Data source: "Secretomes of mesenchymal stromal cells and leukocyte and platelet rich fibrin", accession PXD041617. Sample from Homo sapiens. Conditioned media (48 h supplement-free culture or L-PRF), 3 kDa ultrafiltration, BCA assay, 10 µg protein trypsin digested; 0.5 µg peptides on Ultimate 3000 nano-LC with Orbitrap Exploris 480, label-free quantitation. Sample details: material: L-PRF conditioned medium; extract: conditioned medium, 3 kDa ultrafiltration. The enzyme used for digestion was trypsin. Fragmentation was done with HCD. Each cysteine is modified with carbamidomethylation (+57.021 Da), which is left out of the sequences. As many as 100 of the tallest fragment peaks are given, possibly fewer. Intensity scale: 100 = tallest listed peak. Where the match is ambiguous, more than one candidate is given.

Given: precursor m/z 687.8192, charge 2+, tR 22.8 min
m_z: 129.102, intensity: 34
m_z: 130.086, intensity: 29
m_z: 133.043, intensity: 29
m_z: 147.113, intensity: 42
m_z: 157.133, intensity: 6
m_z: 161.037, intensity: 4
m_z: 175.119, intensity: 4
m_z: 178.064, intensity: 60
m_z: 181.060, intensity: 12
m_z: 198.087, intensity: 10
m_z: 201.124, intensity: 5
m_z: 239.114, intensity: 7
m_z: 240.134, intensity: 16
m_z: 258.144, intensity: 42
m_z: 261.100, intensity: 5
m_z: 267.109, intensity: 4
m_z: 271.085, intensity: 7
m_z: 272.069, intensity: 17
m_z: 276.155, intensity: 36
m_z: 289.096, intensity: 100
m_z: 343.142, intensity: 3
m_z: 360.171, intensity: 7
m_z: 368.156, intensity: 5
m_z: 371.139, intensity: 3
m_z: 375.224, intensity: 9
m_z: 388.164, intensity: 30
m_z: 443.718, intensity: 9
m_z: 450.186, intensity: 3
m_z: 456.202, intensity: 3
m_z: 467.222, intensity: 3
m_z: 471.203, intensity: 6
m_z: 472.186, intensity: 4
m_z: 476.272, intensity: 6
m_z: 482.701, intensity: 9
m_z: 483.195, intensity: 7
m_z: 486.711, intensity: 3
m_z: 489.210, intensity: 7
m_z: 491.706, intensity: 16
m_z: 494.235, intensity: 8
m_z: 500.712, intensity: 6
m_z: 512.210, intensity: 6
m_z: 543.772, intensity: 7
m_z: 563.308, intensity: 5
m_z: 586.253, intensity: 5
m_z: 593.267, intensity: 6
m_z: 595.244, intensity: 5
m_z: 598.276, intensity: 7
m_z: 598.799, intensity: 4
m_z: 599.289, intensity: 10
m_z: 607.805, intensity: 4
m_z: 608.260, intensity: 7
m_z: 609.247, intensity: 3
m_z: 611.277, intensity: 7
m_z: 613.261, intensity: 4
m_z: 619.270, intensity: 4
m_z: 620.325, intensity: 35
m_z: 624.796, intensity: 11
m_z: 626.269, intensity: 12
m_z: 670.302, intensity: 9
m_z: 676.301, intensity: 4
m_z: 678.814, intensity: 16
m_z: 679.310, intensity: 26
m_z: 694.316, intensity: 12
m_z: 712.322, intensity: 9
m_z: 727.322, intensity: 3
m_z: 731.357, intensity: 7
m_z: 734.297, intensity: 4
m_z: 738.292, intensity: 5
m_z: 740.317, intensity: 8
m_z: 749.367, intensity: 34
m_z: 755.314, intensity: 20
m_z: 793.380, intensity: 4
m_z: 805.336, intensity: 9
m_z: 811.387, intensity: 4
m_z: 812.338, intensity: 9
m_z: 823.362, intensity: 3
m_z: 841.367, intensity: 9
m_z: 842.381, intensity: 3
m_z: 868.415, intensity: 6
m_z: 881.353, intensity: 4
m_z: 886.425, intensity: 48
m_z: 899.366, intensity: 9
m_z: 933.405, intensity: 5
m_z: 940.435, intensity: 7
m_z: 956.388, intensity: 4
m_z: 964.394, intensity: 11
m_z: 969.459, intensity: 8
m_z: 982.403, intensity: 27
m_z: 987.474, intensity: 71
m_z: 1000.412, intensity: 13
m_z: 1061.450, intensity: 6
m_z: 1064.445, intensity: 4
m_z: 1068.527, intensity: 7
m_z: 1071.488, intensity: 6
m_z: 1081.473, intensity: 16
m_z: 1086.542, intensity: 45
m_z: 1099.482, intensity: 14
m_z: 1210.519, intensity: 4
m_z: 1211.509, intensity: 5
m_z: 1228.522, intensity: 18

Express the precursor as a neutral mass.
By the relation M = (m/z − 1.00728) × 2, M is 1373.624 Da.

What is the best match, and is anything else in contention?
CQVTHEGSTVEK
Est. probability: 0.99

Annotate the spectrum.
* 129.102 = y_1-H2O
* 130.086 = y_1-NH3
* 133.043 = a_1
* 147.113 = y_1
* 201.124 = int(VT)
* 239.114 = int(TH)
* 258.144 = y_2-H2O
* 261.100 = a_2
* 267.109 = int(HE)
* 271.085 = b_2-H2O
* 272.069 = b_2-NH3
* 276.155 = y_2
* 289.096 = b_2
* 360.171 = a_3
* 368.156 = int(THE)
* 371.139 = b_3-NH3
* 375.224 = y_3
* 388.164 = b_3
* 443.718 = y_8²⁺
* 450.186 = b_8²⁺
* 467.222 = int(VTHE)
* 471.203 = b_4-H2O
* 472.186 = b_4-NH3
* 476.272 = y_4
* 489.210 = b_4
* 491.706 = b_9-H2O²⁺
* 500.712 = b_9²⁺
* 543.772 = y_10²⁺
* 563.308 = y_5
* 598.276 = a_5
* 598.799 = y_11-H2O²⁺
* 599.289 = y_11-NH3²⁺
* 607.805 = y_11²⁺
* 608.260 = b_5-H2O
* 609.247 = b_5-NH3
* 620.325 = y_6
* 626.269 = b_5
* 678.814 = parent-H2O²⁺
* 679.310 = parent-NH3²⁺
* 727.322 = a_6
* 731.357 = y_7-H2O
* 738.292 = b_6-NH3
* 749.367 = y_7
* 755.314 = b_6
* 812.338 = b_7
* 868.415 = y_8-H2O
* 881.353 = b_8-H2O
* 886.425 = y_8
* 899.366 = b_8
* 969.459 = y_9-H2O
* 982.403 = b_9-H2O
* 987.474 = y_9
* 1000.412 = b_9
* 1068.527 = y_10-H2O
* 1071.488 = a_10
* 1081.473 = b_10-H2O
* 1086.542 = y_10
* 1099.482 = b_10
* 1210.519 = b_11-H2O
* 1211.509 = b_11-NH3
* 1228.522 = b_11